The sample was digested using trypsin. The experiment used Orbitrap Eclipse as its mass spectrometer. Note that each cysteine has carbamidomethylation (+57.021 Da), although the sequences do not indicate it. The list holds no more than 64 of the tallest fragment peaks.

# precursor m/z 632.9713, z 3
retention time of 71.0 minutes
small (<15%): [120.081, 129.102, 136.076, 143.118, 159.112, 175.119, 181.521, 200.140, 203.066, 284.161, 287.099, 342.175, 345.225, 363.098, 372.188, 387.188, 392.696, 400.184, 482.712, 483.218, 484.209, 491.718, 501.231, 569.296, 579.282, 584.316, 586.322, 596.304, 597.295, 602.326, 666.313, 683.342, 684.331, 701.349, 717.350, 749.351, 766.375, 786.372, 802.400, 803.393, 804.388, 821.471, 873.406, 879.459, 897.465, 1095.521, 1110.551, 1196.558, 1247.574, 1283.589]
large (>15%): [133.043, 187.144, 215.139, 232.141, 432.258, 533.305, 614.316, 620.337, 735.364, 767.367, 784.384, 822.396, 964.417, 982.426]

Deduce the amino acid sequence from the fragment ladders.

The precursor appears at m/z 632.9713 with charge 3+; its neutral mass is 1895.892 Da.

Reading from the C-terminal end, the y series starts at water plus a proton (19.018):
y1 175.119: +156.101 = R
y2 232.141: +57.022 = G
y3 345.225: +113.084 = L/I
y4 432.258: +87.033 = S
y5 533.305: +101.047 = T
y6 620.337: +87.032 = S
y7 735.364: +115.027 = D
y8 822.396: +87.032 = S
y9 982.426: +160.030 = C(+57.02)
y10 1095.521: +113.095 = L/I
y11 1196.558: +101.037 = T
y12 1283.589: +87.031 = S
The whole peptide (MH+) lies 613.31 above the last y ion, matching an unassigned stretch

From the N-terminus, the b series, with one proton (1.007) as its origin:
b2 215.139: +214.132 = a gap consistent with L/I + T
b4 387.188: +172.049 = a gap consistent with D + G
b5 501.231: +114.043 = N
b6 614.316: +113.085 = L/I
b7 701.349: +87.033 = S
b8 802.400: +101.051 = T

That gives <214.132><172.049>NLSTLCSDSTSLGR; these steps do not settle the rest. Leu and Ile weigh the same, so both are written L.

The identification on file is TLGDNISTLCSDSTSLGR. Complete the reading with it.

214.132: TL, 214.132 by calculation
172.049: GD, 172.048 by calculation
Its calculated mass is 1895.889 Da, and the precursor gives 1895.892.

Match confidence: secure, 99%
Ions assigned:
133.043,immonium C(cam)
175.119,y1
187.144,a2
203.066,internal SD
215.139,b2
232.141,y2
287.099,internal GDN
345.225,y3
363.098,internal CSD
387.188,b4
400.184,internal LGDN
432.258,y4
482.712,y9-18^2
483.218,b5-18
484.209,b5-17
491.718,y9^2
501.231,b5
533.305,y5
586.322,a6
596.304,b6-18
602.326,y6-18
614.316,b6
620.337,y6
683.342,b7-18
701.349,b7
717.350,y7-18
735.364,y7
784.384,b8-18
802.400,b8
804.388,y8-18
822.396,y8
897.465,b9-18
964.417,y9-18
982.426,y9
1095.521,y10
1196.558,y11
1283.589,y12